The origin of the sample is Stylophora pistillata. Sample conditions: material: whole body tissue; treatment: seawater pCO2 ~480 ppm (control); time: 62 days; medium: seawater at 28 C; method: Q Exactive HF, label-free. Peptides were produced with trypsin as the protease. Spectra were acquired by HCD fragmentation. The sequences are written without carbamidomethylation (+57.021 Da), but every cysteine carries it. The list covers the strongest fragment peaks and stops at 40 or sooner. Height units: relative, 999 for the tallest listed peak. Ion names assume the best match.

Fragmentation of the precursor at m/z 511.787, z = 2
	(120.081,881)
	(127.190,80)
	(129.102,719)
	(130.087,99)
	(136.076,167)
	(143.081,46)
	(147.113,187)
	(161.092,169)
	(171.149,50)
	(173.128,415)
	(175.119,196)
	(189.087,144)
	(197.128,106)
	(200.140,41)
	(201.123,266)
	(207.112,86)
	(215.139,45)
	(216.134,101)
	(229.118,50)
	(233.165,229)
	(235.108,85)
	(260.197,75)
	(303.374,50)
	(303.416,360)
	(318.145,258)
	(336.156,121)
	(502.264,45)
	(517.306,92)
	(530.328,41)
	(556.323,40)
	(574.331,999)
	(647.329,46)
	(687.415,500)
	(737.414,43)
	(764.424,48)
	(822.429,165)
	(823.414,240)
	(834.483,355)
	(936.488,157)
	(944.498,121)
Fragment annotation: {"y1": 175.119, "y4": 517.306, "y5": 574.331, "y6": 687.415, "y7": 834.483, "b2": 189.087, "b3": 336.156, "y5-H2O": 556.323, "b3-H2O": 318.145, "a2": 161.092, "int TL-H2O": 197.128, "int SF-CO": 207.112, "int TL": 215.139, "int SF": 235.108, "immonium F": 120.081}
Peptide: TSFIGTLQR
Posterior probability: 0.99
Calculated mass: 1021.5556 Da
Explained intensity: 51%
Cleavages seen: 5 of 8
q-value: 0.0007
Protein's organism: Stylophora pistillata
Measured neutral mass: 1021.559 Da